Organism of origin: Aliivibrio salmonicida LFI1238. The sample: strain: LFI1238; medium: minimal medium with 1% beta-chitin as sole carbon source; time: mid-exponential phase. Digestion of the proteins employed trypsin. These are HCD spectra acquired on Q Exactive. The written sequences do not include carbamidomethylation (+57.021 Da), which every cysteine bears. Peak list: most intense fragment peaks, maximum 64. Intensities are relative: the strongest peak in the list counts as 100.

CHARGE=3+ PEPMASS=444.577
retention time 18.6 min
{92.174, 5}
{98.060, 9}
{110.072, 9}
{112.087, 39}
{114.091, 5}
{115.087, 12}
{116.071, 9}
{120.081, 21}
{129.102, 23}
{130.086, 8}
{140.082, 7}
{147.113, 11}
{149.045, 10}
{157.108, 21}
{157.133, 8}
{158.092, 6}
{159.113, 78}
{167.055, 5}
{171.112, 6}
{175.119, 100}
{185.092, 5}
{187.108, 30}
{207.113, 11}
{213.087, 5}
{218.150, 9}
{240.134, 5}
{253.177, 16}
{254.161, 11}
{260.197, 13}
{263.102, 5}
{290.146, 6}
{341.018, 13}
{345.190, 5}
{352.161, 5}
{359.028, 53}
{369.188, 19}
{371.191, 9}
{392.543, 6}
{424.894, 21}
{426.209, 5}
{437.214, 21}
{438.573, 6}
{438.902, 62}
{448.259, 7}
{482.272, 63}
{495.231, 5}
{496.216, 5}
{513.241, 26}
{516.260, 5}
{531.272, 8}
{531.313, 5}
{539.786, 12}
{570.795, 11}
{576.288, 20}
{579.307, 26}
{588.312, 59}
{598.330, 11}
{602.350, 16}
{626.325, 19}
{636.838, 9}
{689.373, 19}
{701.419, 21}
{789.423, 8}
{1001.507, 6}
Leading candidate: RPDGSIIRFDR
Estimated confidence: 99%
Molecular formula: C57H94N20O17 | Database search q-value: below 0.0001 | From protein: Large ribosomal subunit protein uL14 (rplN, B6EPT5) | Observed mass: 1330.709 Da | Order not shown by the fragments: I7-R8
Peak identities: 112.087 immonium R-NH3 | 120.081 immonium F | 157.108 y_1-H2O | 158.092 y_1-NH3 | 175.119 y_1 | 185.092 internal-PD-CO | 213.087 internal-PD | 254.161 b_2 | 263.102 internal-FD | 290.146 y_2 | 345.190 y_5-NH3²⁺ | 352.161 b_3-NH3 | 369.188 b_3 | 392.543 y_10³⁺ | 426.209 b_4 | 437.214 y_3 | 438.573 prec-H2O³⁺ | 438.902 prec-NH3³⁺ | 448.259 b_8²⁺ | 482.272 y_8²⁺ | 495.231 b_5-H2O | 496.216 b_5-NH3 | 513.241 b_5 | 531.272 y_9-NH3²⁺ | 539.786 y_9²⁺ | 570.795 b_10-NH3²⁺ | 576.288 y_4-NH3 | 579.307 b_10²⁺ | 588.312 y_10²⁺ | 598.330 a_6 | 626.325 b_6 | 689.373 y_5-NH3